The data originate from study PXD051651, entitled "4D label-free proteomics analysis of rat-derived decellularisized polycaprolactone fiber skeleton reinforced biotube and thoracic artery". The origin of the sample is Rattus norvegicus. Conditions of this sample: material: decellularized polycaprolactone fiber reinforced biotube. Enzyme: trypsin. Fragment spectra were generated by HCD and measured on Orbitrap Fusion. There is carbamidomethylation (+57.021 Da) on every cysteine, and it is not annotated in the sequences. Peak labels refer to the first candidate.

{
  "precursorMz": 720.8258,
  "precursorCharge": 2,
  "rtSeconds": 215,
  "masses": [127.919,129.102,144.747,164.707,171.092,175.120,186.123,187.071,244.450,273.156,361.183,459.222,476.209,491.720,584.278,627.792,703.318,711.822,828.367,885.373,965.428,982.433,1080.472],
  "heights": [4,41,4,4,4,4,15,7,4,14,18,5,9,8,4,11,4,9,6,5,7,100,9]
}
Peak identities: [(175.120, "y1"), (361.183, "y3"), (476.209, "y4"), (828.367, "y8"), (885.373, "y9"), (982.433, "y10"), (491.720, "y10^2"), (584.278, "y12^2"), (627.792, "y13^2"), (187.071, "b2"), (459.222, "b5"), (1080.472, "b12"), (711.822, "precursor-H2O^2"), (186.123, "internal GK"), (273.156, "internal SGK")]
Proposed sequence: GESGKPGASGHN[Deamidated]GER (99%)
Calculated mass: 1439.6389 Da | Error: -1.3 ppm | Intensity explained: 76% | Bonds covered: 8 of 14 | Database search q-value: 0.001 | From protein: Collagen alpha-1(III) chain (Col3a1, P13941) | Location: 977-991 | Order not shown by the fragments: G1-E2, G4-K5, A8-H11, G13-E14